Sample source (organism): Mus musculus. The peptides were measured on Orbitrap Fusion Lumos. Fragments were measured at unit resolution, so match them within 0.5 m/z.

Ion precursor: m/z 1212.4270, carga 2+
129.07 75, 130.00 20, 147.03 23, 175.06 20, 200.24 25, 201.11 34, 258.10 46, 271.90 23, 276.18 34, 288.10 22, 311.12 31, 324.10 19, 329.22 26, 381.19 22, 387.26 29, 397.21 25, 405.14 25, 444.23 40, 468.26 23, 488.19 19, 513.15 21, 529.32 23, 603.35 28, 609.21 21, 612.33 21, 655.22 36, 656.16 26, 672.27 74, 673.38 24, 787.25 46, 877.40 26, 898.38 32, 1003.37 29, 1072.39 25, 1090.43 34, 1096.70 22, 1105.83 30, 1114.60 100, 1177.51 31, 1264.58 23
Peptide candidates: no confident match
Observed mass: 2422.839 Da